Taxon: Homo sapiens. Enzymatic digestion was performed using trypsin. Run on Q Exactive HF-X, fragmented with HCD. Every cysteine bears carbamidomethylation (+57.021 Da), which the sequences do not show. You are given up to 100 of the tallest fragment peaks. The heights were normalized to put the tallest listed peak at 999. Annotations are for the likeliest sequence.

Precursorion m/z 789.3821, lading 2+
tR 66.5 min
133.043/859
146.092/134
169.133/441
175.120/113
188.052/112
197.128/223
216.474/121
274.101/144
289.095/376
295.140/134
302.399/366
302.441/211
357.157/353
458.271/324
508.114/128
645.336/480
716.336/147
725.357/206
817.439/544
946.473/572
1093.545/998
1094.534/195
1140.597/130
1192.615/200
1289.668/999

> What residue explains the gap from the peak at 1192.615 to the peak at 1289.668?
It works out to 97.053, which fits proline (P) (residue mass 97.053).

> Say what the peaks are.
175.120 → y1 +R
817.439 → y7
946.473 → y8 +E
1093.545 → y9 +F
1192.615 → y10 +V
1289.668 → y11 +P
645.336 → y11^2
725.357 → y12^2 +C
289.095 → b3 +GAC
716.336 → y12-H2O^2
169.133 → PV-CO internal
197.128 → PV internal
357.157 → CPV internal
133.043 → C(cam) immonium

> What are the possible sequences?
1. GACPVFECGNVVLR | 99%

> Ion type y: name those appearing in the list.
y1, y7, y8, y9, y10, y11 and y12.

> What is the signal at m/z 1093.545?
m/z: 1093.545 | Ion: y9 | Description: the last 9 residues (FECGNVVLR), charge 1+

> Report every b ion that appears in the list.
b3.